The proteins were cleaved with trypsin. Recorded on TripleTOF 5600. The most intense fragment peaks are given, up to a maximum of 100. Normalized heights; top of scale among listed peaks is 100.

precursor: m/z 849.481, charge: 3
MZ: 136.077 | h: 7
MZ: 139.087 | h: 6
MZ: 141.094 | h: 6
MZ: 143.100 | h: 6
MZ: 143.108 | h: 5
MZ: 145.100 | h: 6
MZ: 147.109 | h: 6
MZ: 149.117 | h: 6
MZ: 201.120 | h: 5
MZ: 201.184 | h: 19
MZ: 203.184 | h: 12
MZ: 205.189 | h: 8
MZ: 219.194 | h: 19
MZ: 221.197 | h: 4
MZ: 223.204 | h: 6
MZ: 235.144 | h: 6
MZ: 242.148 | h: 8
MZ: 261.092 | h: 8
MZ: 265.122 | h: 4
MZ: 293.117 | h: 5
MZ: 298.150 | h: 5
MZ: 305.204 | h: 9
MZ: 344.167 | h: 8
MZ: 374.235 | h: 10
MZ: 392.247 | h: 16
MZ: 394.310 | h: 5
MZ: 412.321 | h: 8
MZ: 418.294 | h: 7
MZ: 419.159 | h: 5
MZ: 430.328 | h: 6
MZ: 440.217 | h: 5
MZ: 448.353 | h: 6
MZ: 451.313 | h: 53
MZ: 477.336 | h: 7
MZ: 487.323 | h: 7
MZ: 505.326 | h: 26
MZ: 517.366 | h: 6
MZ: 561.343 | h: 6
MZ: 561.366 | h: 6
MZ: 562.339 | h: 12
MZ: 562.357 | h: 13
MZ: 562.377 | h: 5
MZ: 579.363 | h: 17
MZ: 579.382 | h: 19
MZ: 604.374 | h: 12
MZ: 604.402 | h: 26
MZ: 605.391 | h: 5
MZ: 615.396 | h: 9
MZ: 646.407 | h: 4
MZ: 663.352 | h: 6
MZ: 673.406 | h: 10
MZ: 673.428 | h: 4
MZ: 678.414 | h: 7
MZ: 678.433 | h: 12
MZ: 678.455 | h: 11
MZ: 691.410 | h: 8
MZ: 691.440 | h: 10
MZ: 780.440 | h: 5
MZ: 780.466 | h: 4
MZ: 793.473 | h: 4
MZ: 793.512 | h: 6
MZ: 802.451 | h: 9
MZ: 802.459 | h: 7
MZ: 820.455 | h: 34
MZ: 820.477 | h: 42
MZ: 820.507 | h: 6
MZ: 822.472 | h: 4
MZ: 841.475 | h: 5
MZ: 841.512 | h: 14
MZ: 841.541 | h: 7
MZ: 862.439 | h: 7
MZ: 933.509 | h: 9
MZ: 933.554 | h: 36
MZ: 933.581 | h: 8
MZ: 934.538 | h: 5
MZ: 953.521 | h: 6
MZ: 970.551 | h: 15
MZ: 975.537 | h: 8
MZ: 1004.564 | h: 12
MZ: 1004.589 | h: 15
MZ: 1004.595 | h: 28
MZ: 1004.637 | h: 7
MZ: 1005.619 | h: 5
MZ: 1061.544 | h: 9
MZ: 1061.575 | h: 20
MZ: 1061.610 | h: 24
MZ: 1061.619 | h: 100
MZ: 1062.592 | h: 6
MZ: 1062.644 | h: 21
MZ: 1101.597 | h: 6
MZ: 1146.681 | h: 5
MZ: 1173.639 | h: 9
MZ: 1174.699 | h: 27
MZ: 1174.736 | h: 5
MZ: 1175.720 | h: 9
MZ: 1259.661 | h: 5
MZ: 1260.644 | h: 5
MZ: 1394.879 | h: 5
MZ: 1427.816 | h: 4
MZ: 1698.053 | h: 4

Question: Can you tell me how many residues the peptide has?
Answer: Its length is 18 residues.

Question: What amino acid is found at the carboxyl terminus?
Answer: Residue: lysine (K).

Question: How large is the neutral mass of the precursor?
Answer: The value is 2545.421 Da, the product of (m/z − 1.00728) and 3.

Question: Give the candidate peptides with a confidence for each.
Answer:
  [iTRAQ8plex]-SIVSELAGLLSAMEYVQK[iTRAQ8plex] [99%]

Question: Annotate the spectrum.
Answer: Y immonium 136.077, internal-ME 261.092, internal-EY-CO 265.122, internal-EY 293.117, b1 392.247, internal-SAME 419.159, y1 451.313, a2 477.336, b2-H2O 487.323, b2 505.326, y2-H2O 561.366, y2-NH3 562.357, y2 579.382, b3 604.402, b4-H2O 673.428, y3 678.455, b4 691.440, b5-H2O 802.459, b5 820.477, y4 841.512, b6 933.554, y5-NH3 953.521, y5 970.551, b7 1004.595, b8 1061.619, y6 1101.597, b9 1174.699, y8 1259.661, b12-H2O 1427.816

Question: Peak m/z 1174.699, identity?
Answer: m/z 1174.699 is due to b9, that is, the first 9 residues (SIVSELAGL), charge 1+.

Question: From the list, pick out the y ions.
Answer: y1, y2, y3, y4, y5, y6 and y8.